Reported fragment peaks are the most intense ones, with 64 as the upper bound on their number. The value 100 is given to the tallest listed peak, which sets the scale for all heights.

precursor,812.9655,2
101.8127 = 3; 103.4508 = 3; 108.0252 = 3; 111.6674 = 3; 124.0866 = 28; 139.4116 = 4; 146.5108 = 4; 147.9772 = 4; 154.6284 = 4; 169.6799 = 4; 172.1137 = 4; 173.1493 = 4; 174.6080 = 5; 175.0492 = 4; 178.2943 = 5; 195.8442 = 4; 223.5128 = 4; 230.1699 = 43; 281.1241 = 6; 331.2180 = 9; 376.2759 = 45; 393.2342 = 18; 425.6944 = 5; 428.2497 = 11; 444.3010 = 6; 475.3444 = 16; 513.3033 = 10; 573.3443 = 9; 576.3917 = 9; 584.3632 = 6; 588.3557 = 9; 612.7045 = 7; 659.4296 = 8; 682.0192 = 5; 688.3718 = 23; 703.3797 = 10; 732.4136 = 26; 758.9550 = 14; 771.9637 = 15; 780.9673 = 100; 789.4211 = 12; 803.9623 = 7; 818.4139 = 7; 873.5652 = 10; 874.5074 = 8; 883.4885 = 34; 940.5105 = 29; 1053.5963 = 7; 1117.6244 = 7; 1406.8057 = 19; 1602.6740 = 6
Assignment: [+229.1629]-TIEDTLM[+15.9949]TVK[+229.1629], very strong
Modifications: a TMT 6/10/11-plex tag on the N-terminus, oxidation on M7 and a TMT 6/10/11-plex tag on K10; Calculated mass: 1623.9159 Da; Share of listed intensity explained: 47%; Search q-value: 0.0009; From protein: ADP ribosylation factor interacting protein 1 (ARFIP1, A0A8P0NWL7); Residues: 439-448; Protein's organism: Canis lupus; Observed mass: 1623.916 Da
Peak assignments: y(1) = 376.2759 | y(2) = 475.3444 | y(3) = 576.3917 | b(1) = 331.2180 | b(2) = 444.3010 | b(3) = 573.3443 | b(4) = 688.3718 | b(5) = 789.4211 | y(4)-CH4SO = 659.4296 | y(6)-CH4SO = 873.5652 | y(8)-CH4SO = 1117.6244 | prec-CH4SO^2 = 780.9673 | prec-H2O^2 = 803.9623 | cleaved tag = 230.1699

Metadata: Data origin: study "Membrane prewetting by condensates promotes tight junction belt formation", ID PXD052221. Organism(s): Canis lupus familiaris. Conditions of this sample: strain: MDCK-II. Proteins were subjected to digestion with trypsin. Instrument of acquisition: Orbitrap Fusion Lumos.